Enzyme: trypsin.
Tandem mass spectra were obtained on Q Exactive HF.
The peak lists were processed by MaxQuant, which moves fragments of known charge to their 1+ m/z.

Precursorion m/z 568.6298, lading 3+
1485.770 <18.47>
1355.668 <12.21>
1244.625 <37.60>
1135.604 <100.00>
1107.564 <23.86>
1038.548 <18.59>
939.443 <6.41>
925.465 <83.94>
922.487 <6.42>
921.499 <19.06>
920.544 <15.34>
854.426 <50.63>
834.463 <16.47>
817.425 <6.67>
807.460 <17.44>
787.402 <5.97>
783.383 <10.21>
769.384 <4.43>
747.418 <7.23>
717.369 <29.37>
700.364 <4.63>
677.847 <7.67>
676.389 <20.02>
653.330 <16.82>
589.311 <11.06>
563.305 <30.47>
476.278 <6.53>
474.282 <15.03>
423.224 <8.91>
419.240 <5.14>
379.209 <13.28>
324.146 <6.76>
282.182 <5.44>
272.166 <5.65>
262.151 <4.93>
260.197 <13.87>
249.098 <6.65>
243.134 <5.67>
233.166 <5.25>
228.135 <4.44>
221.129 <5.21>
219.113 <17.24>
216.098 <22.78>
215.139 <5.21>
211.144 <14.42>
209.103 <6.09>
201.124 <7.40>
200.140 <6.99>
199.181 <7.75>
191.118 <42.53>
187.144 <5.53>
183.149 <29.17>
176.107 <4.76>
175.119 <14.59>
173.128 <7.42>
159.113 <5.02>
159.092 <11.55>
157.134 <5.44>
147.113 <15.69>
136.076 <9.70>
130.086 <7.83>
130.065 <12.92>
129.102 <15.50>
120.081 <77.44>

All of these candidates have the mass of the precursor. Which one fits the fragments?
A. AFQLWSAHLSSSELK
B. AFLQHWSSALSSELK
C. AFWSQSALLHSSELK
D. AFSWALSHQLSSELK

B, that is, AFLQHWSSALSSELK.

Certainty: firm, 99%
Peak annotations: 120.081 imm F, 191.118 a2, 1244.625 y11, 563.305 y5, 1107.564 y10, 676.389 y6, 921.499 y9, 1485.770 y13, 219.113 b2, 834.463 y8, 147.113 y1, 129.102 y1-H2O, 260.197 y2, 379.209 LQH internal, 1355.668 y12-NH3, 159.092 imm W, 783.383 b6, 130.086 y1-NH3, 677.847 y12-H2O++, 747.418 y7, 817.425 y8-NH3, 476.278 y4, 939.443 b8-H2O